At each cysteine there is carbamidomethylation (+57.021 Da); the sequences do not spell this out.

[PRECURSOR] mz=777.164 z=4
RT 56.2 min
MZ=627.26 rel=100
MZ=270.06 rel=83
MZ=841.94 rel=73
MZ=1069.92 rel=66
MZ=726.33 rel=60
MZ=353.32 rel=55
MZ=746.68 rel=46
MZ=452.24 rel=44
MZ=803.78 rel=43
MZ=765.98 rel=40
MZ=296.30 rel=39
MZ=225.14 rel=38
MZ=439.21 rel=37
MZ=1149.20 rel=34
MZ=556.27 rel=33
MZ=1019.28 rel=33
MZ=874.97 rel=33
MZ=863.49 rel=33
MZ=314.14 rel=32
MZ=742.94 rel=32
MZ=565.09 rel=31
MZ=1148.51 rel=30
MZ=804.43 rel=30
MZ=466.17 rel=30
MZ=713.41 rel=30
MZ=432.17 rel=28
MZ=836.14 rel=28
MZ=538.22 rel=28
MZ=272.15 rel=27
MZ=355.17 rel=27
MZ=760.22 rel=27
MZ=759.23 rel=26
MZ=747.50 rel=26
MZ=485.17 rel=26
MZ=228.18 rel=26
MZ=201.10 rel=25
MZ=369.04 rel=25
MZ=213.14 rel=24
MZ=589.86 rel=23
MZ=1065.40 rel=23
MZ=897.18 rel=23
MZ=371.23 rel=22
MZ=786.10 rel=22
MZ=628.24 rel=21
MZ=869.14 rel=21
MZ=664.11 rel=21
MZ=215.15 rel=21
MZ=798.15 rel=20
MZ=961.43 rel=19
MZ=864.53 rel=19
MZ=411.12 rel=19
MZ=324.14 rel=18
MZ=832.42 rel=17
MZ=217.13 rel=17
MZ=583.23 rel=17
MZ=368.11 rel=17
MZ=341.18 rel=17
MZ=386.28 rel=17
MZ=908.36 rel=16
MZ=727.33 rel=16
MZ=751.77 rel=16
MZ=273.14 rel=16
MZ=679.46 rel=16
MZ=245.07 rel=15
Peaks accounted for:
ion	m/z
y2	272.15
y3	386.28
y4	485.17
y5	556.27
y6	627.26
y6 2+	314.14
y7	726.33
y8	863.49
y8 2+	432.17
y10	1065.40
y11 2+	589.86
y15 2+	832.42
y16 2+	897.18
y17 2+	961.43
y18 2+	1019.28
y19 2+	1069.92
y21 2+	1148.51
y21 3+	765.98
y23 3+	841.94
y24 3+	874.97
b3	270.06
b6	583.23
y3-H2O	368.11
y5-H2O	538.22
a4	355.17
y6 M+1	628.24
y7 M+1	727.33
y8 M+1	864.53
Match: IGVLTVLNGTTDEETAK[Butyryl]DIAMHVAAVNPR [0.85]
Mods: butyrylation on K17
Molecular formula: C134H225N37O45S
Theoretical neutral mass: 3104.6176 Da
Share of listed intensity explained: 50%
Backbone bonds with an ion: 18 of 28
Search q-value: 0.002
Source protein: Elongation factor Ts (tsf, P80700)
Protein's organism: Bacillus subtilis

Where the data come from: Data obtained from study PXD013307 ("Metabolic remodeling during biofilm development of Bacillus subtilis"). The analysed material came from Bacillus subtilis subsp. subtilis NCIB 3610 = ATCC 6051 = DSM 10. The sample: strain: NCIB 3610; material: pellicle biofilm cells; time: 28 h. Cleaved with trypsin. Fragment ions were generated by HCD. Low-resolution MS/MS; allow 0.5 m/z on fragment masses.